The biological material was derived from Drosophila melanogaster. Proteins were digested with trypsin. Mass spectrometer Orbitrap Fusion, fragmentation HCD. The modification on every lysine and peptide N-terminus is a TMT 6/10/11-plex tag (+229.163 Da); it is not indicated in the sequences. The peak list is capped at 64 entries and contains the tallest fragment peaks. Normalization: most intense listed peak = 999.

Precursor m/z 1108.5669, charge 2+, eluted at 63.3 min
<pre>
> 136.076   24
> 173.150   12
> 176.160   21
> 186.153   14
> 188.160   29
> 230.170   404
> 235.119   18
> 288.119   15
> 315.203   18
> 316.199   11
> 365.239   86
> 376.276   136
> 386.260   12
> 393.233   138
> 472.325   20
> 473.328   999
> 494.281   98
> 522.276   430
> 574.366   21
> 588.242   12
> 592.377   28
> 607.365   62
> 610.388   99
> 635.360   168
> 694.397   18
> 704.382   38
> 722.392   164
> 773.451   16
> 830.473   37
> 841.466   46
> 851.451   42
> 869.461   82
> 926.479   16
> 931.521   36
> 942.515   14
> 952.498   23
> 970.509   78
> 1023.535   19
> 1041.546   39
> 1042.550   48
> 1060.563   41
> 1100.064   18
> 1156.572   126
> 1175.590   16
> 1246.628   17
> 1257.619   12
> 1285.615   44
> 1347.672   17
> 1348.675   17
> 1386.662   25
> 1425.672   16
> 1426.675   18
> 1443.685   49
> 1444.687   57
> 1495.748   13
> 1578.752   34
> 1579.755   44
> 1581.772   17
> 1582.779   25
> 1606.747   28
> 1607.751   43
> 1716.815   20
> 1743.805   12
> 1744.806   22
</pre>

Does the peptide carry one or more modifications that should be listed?
Negative.

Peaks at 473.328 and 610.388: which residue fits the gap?
That is a gap of 137.060, so it matches histidine (H) (residue mass 137.059).

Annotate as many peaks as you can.
imm Y = 136.08, cleaved tag = 230.17, int(HP) = 235.12, int(TAD) = 288.12, a1 = 365.24, y1 = 376.28, b1 = 393.23, y2 = 473.33, a2 = 494.28, b2 = 522.28, y3-H2O = 592.38, a3 = 607.37, y3 = 610.39, b3 = 635.36, a4 = 694.40, b4-H2O = 704.38, b4 = 722.39, y4 = 773.45, y5 = 830.47, a5 = 841.47, b5-H2O = 851.45, b5 = 869.46, y6 = 931.52, a6 = 942.52, b6-H2O = 952.50, b6 = 970.51, b7-H2O = 1023.54, b7 = 1041.55, y7-H2O = 1042.55, y7 = 1060.56, parent-NH3++ = 1100.06, b8 = 1156.57, y8 = 1175.59, y9 = 1246.63, a9 = 1257.62, b9 = 1285.62, y10 = 1347.67, y10 isotope = 1348.68, b10 = 1386.66, b11-H2O = 1425.67, b11-H2O isotope = 1426.68, b11 = 1443.69, b11 isotope = 1444.69, a12 = 1578.75, a12 isotope = 1579.76, y12 = 1581.77, y12 isotope = 1582.78, b12 = 1606.75, b12 isotope = 1607.75, b13 = 1743.81, b13 isotope = 1744.81

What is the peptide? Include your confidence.
- YEISFTADETGYHPK - 0.99

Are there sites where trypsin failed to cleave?
There are none.

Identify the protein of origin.
Cuticular protein 65Au, isoform A (Cpr65Au, Q9I7Q5), residues 87 to 101.

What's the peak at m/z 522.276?
m/z 522.276 is assigned as b2, that is, the first 2 residues (YE), charge 1+.

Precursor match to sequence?
By calculation the m/z is 1108.5674, which means an error of -0.5 ppm.